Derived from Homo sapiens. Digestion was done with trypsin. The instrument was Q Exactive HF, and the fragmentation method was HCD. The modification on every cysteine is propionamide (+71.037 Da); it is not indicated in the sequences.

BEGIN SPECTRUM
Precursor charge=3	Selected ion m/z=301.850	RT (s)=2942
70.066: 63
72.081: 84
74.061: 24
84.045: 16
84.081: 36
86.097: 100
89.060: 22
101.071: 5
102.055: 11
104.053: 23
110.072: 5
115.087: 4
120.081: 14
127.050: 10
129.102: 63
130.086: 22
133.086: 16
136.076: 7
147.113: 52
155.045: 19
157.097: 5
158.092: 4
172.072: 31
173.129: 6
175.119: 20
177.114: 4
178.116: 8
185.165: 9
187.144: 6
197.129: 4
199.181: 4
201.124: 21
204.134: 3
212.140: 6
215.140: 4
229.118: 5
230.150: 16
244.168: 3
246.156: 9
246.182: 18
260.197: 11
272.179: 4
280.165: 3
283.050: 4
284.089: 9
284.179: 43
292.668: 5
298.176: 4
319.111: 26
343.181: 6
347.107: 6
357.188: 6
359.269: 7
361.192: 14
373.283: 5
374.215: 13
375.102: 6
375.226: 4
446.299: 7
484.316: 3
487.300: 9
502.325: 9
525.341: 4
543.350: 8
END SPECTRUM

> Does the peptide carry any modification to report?
No modifications to list.

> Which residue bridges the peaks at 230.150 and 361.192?
The gap is 131.042, which matches methionine (M), residue mass 131.040.

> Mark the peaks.
- y1+, 147.113
- y1++, 74.061
- y2+, 246.182
- y3+, 359.269
- y4+, 446.299
- y5+, 543.350
- y5++, 272.179
- b2+, 230.150
- b3+, 361.192
- y1-H2O+, 129.102
- y1-NH3+, 130.086
- y4-NH3++, 215.140
- y5-H2O+, 525.341
- b2-H2O+, 212.140
- b3-H2O+, 343.181
- internal-SL-CO, 173.129
- internal-SL, 201.124
- internal-PSL-H2O, 280.165
- internal-PSL, 298.176
- imm(P), 70.066
- imm(V), 72.081
- imm(K-NH3), 84.081
- imm(L/I), 86.097
- imm(M), 104.053

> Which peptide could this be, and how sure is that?
TKMPSLVK
Certainty: 0.99
Other contenders: n/a